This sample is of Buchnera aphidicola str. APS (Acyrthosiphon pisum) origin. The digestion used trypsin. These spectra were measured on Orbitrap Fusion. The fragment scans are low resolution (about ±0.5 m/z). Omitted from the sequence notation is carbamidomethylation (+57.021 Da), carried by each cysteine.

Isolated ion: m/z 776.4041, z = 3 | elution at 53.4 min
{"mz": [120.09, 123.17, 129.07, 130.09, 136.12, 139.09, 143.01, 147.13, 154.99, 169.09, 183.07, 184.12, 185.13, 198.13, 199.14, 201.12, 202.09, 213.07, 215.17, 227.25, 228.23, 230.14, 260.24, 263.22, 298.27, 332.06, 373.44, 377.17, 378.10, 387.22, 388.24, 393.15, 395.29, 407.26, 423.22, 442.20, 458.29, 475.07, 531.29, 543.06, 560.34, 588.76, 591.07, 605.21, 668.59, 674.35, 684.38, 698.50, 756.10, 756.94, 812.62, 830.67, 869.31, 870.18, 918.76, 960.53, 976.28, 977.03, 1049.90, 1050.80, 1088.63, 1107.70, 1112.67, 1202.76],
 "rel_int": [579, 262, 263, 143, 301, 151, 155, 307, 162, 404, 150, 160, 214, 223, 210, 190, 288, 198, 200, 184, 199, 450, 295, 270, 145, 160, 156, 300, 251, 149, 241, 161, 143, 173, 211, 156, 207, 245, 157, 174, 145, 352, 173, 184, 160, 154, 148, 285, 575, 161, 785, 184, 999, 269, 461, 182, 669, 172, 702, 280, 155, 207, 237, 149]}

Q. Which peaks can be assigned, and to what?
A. y1+ 147.13 | y2+ 260.24 | y3+ 423.22 | y12++ 698.50 | y13++ 756.10 | y14++ 812.62 | y15++ 869.31 | y16++ 918.76 | y17++ 976.28 | y18++ 1049.90 | b2+ 230.14 | b3+ 377.17 | y1-H2O+ 129.07 | b2-NH3+ 213.07 | a2+ 202.09 | b10++ or b5+ 591.07 | imm. F 120.09 | imm. Y 136.12

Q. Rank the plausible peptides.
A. NDFDVLIDFTRPAGTLEYLK
Estimated confidence: 99%

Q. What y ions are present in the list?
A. y1, y2, y3, y12, y13, y14, y15, y16, y17 and y18.

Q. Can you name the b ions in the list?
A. b2 and b3.